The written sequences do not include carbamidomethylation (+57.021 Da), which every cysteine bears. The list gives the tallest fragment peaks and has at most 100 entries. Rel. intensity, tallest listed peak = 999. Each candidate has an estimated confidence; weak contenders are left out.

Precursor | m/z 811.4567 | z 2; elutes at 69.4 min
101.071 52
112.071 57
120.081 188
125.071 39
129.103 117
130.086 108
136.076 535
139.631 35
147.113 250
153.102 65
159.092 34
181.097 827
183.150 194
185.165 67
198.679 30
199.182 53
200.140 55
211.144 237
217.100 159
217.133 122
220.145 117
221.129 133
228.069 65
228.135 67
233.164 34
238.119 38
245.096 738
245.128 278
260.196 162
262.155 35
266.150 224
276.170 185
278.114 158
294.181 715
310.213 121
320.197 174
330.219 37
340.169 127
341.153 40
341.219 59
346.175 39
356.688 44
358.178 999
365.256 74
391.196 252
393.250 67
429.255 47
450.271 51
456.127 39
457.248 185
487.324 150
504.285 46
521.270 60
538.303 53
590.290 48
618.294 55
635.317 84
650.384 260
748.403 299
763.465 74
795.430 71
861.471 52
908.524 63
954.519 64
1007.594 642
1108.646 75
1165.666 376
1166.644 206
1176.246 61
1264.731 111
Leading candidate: M[+15.9949]PLVGTPFIYNLIK (confidence 99%)
Modifications: oxidation on M1
Elemental formula: C78H124N16O19S
Precursor error: +2.4 ppm
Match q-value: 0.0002
Protein: DUF2147 domain-containing protein (TPE_1816, S5ZVH4)
Precursor neutral mass: 1620.899 Da
Peak annotations:
| m/z | ion |
|---|---|
| 147.113 | y1 +K |
| 260.196 | y2 +I |
| 487.324 | y4 +NL |
| 650.384 | y5 +Y |
| 763.465 | y6 +I |
| 1007.594 | y8 +PF |
| 1108.646 | y9 +T |
| 1165.666 | y10 +G |
| 1264.731 | y11 +V |
| 245.096 | b2 +M[+15.9949]P |
| 358.178 | b3 +L |
| 457.248 | b4 +V |
| 129.103 | y1-H2O |
| 130.086 | y1-NH3 |
| 181.097 | b2-CH4SO |
| 294.181 | b3-CH4SO |
| 340.169 | b3-H2O |
| 393.250 | b4-CH4SO |
| 450.271 | b5-CH4SO |
| 908.524 | b9-CH4SO |
| 954.519 | b9-H2O |
| 217.100 | a2 |
| 429.255 | a4 |
| 183.150 | int. PL-CO |
| 200.140 | int. NL-CO |
| 211.144 | int. PL |
| 217.133 | int. PF-CO |
| 228.135 | int. NL |
| 245.128 | int. PF |
| 278.114 | int. YN |
| 310.213 | int. PLV |
| 341.219 | int. NLI |
| 346.175 | int. TPF |
| 391.196 | int. IYN |
| 504.285 | int. IYNL |
| 635.317 | int. PFIYN |
| 748.403 | int. PFIYNL |
| 120.081 | Imm-F |
| 136.076 | Imm-Y |

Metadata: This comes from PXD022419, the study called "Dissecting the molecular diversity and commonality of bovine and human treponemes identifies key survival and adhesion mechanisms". Protein digestion was performed with trypsin. MS/MS acquired on Q Exactive.